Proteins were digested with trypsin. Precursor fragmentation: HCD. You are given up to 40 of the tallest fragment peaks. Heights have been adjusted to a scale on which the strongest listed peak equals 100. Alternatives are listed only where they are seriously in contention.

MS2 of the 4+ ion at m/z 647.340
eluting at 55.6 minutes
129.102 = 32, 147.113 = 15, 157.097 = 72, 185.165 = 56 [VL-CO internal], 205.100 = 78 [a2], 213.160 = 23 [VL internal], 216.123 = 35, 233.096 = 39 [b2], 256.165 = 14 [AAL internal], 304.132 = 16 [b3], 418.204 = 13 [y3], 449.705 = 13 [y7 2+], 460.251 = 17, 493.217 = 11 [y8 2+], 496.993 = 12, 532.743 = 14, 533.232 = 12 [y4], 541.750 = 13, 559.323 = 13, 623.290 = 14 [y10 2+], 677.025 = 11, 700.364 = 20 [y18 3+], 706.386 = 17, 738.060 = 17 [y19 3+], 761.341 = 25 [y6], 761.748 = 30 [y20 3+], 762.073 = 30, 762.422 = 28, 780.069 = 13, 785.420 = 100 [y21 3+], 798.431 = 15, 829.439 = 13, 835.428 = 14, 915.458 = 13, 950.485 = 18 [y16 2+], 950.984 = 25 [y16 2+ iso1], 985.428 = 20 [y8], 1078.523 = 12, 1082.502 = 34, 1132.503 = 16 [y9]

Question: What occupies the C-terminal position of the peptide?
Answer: R, arginine.

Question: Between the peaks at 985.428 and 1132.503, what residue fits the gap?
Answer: Peak-to-peak difference 147.075; matches phenylalanine (F), residue mass 147.068.

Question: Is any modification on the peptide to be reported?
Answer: No, none.

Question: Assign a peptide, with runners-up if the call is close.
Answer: TMAALAKAIEKNVLFSHLDDNER (confidence 0.99)

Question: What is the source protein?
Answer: cAMP-dependent protein kinase type I-alpha regulatory subunit (PRKAR1A, P10644), residues 124 to 146.

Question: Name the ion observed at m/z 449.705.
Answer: m/z 449.705 is assigned as y7 2+, that is, the last 7 residues (HLDDNER), charge 2+.

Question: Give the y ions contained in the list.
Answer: y3, y4, y6, y7, y8, y9, y10, y16, y18, y19, y20 and y21.